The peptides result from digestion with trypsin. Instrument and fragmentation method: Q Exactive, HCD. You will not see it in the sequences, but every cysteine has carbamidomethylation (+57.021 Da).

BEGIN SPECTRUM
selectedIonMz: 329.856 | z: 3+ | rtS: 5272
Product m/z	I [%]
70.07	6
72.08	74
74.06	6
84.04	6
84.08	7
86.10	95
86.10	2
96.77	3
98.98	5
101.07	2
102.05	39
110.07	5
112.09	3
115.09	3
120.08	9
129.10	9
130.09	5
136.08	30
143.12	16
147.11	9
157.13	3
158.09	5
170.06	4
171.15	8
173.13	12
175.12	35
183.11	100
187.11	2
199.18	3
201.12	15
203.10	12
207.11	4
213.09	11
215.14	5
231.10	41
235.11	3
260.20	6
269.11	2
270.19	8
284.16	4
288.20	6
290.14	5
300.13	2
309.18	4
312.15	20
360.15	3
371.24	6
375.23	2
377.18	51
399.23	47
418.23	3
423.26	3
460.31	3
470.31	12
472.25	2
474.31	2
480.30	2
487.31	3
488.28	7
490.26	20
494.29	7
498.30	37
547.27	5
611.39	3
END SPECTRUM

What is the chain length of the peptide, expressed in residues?
Peptide length = 8 residues.

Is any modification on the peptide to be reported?
Modifications to report: none.

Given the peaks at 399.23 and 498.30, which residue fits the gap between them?
The spacing comes out at 99.07. That corresponds to valine (V), residue mass 99.07.

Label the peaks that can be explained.
  183.11 LS-H2O internal
  86.10 Imm-L/I
  72.08 Imm-V
  377.18 y(3)
  399.23 b(3)
  102.05 Imm-E
  498.30 b(4)
  175.12 y(1)
  490.26 y(4)
  201.12 LS internal
  173.13 LS-CO internal
  470.31 a(4)
  270.19 b(2)
  84.04 Imm-E-H2O
  371.24 a(3)
  290.14 y(2)
  158.09 y(1)-NH3
  112.09 Imm-R-NH3
  360.15 y(3)-NH3
  611.39 b(5)
  472.25 y(4)-H2O

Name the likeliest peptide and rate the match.
RLEVLSDR (secure)

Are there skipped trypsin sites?
1 left uncut: after R1.

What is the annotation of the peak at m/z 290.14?
m/z 290.14 is y(2): the last 2 residues (DR), charge 1+.

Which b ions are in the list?
b2, b3, b4 and b5.